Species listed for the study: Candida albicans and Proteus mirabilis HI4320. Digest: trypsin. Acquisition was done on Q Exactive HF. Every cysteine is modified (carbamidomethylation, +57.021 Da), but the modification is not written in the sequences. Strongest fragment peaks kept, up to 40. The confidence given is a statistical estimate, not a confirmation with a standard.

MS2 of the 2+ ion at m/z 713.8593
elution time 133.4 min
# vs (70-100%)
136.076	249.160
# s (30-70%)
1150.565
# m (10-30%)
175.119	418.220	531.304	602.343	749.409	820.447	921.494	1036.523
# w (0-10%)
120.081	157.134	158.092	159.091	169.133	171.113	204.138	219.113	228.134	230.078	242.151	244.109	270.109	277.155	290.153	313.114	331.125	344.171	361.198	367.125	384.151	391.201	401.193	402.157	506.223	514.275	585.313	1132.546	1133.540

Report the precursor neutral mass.
M = (m/z − 1.00728) × 2 = 1425.704 Da.

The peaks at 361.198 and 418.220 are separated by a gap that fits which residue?
The residue matching the gap of 57.022 is glycine (G), residue mass 57.021.

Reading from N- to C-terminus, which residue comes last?
That is arginine (R).

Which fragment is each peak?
[(175.119, "y1 +R"), (361.198, "y2 +W"), (418.220, "y3 +G"), (531.304, "y4 +L"), (602.343, "y5 +A"), (749.409, "y6 +F"), (820.447, "y7 +A"), (921.494, "y8 +T"), (1036.523, "y9 +D"), (1150.565, "y10 +N"), (277.155, "b2 +YI"), (391.201, "b3 +N"), (506.223, "b4 +D"), (158.092, "y1-NH3"), (344.171, "y2-NH3"), (401.193, "y3-NH3"), (514.275, "y4-NH3"), (585.313, "y5-NH3"), (1132.546, "y10-H2O"), (1133.540, "y10-NH3"), (249.160, "a2"), (171.113, "int(LG)"), (219.113, "int(AF)"), (228.134, "int(IN)"), (230.078, "int(ND)"), (242.151, "int(ALG)"), (244.109, "int(GW)"), (313.114, "int(NDT-H2O)"), (331.125, "int(NDT)"), (120.081, "imm(F)"), (136.076, "imm(Y)"), (159.091, "imm(W)")]

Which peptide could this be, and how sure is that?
{"YINDTAFALGWR": 0.99}

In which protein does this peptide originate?
Glutamate synthase [NADPH] small chain (gltD, B4EXM6, Proteus mirabilis), residues 126 to 137.

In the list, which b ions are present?
b2, b3 and b4.